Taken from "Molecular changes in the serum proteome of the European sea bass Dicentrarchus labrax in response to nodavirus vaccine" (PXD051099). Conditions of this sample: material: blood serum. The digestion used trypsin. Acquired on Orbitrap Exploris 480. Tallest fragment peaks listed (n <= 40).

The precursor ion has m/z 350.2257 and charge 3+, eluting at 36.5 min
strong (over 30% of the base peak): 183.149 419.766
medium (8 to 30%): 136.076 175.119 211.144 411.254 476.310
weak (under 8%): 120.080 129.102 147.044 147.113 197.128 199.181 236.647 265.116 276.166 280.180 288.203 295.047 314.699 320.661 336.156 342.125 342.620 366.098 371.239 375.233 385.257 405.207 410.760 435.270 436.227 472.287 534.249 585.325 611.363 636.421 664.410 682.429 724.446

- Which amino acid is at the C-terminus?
  Arginine, written R.

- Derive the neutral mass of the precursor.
  It comes to 1047.655 Da, via (m/z − 1.00728) × 3.

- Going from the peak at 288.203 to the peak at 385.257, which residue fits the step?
  The interval measures 97.054 and matches proline (P), residue mass 97.053.

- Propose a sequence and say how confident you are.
  PIPLSRPLR (95%)

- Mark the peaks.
  y1 (175.119), a2 (183.149), b2 (211.144), y7(3+) (280.180), y2 (288.203), y5(2+) (314.699), y6(2+) (371.239), y3 (385.257), y7-H2O(2+) (410.760), y7-NH3(2+) (411.254), y7(2+) (419.766), y8(2+) (476.310), y5-NH3 (611.363), a6 (636.421), b6 (664.410), y6-NH3 (724.446)